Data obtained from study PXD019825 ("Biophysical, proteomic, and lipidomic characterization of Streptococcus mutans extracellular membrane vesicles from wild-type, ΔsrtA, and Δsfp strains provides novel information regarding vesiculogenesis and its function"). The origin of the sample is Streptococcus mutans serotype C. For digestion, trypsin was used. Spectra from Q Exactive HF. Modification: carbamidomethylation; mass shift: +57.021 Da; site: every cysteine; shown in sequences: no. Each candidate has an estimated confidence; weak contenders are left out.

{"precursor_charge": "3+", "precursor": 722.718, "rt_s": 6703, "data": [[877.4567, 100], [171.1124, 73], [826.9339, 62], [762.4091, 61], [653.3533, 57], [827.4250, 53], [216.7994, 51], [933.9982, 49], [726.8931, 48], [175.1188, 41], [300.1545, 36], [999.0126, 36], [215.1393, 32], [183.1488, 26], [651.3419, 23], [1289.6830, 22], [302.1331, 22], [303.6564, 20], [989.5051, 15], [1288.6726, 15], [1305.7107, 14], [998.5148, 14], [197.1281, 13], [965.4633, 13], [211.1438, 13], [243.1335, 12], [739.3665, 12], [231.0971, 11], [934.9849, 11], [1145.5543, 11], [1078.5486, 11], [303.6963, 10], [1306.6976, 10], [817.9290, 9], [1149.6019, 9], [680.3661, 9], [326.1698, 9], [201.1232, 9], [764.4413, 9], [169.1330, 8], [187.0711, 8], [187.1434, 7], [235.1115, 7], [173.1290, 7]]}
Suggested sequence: GIELTEAFPIISYAQAMRR 90%
Modified residues: none
Molecular formula: C97H156N26O28S
Theoretical neutral mass: 2165.1303 Da
Intensity explained: 73%
Cleavages seen: 8 of 18
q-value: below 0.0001
Protein match: Aspartate--tRNA(Asp/Asn) ligase (aspS1, Q8DSG3)
Taxon: Streptococcus mutans
Neutral mass: 2165.132 Da
Stretches of unproven order: G1-I2, P9-R18
Ions assigned: b2+ at 171.1124; internal IS-CO at 173.1290; y1+ at 175.1188; internal PI-CO at 183.1488; internal LT-CO at 187.1434; internal LT-H2O at 197.1281; internal IS at 201.1232; internal PI at 211.1438; internal LT at 215.1393; internal TE at 231.0971; internal IE at 243.1335; b3+ at 300.1545; internal TEA at 302.1331; y11++ at 653.3533; y12++ at 726.8931; y13++ at 762.4091; y14-H2O++ at 817.9290; y14++ at 826.9339; y15++ at 877.4567; y16++ at 933.9982; y8-NH3+ at 965.4633; y17-H2O++ at 989.5051; y17++ at 998.5148; y9-NH3+ at 1078.5486; y11-NH3+ at 1288.6726; y11-NH3+ isotope at 1289.6830; y11+ at 1305.7107